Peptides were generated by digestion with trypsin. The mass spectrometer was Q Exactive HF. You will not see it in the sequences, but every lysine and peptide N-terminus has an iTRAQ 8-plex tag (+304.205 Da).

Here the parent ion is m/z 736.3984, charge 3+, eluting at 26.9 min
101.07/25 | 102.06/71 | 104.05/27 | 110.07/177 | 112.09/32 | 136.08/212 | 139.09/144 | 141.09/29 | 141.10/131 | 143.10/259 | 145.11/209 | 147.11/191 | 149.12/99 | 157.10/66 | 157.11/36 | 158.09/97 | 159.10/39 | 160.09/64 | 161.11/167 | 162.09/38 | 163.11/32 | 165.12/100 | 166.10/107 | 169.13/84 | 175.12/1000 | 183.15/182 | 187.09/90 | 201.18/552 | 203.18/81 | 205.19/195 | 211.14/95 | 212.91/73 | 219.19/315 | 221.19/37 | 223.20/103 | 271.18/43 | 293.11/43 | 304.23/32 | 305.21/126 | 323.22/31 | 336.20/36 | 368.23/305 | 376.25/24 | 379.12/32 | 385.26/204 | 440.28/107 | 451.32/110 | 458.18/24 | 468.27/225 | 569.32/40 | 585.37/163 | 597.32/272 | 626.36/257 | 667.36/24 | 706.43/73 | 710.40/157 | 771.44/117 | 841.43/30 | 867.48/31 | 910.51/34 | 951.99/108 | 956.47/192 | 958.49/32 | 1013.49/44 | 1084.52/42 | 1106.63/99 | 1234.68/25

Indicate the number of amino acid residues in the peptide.
The peptide is 17 residues long.

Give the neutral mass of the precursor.
2206.173 Da, the result of (m/z minus 1.00728) times 3.

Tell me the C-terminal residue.
Arginine (R).

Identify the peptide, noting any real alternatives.
YEIMDGAPVRGESIPIR
Chance of being right: 0.99
Other contenders: nothing close

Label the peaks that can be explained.
102.06 (immonium E), 104.05 (immonium M), 112.09 (immonium R-NH3), 136.08 (immonium Y), 157.11 (y1-H2O), 158.09 (y1-NH3), 175.12 (y1), 183.15 (internal-IP-CO), 211.14 (internal-IP), 271.18 (y2-NH3), 305.21 (cleaved tag), 368.23 (y3-NH3), 385.26 (y3), 440.28 (a1), 468.27 (b1), 569.32 (a2), 585.37 (y5), 597.32 (b2), 626.36 (y12++), 710.40 (b3), 771.44 (y7), 841.43 (b4), 910.51 (y8-NH3), 951.99 (b15-NH3++), 956.47 (b5), 1013.49 (b6), 1084.52 (b7), 1106.63 (y10-NH3), 1234.68 (y12-NH3)

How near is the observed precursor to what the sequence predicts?
That is an error of +0.5 ppm, since the calculated m/z is 736.3980.

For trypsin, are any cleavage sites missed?
Missed cleavage count: 1; located after R10.

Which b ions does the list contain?
b1, b2, b3, b4, b5, b6 and b7.

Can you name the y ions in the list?
y1, y3, y5, y7 and y12.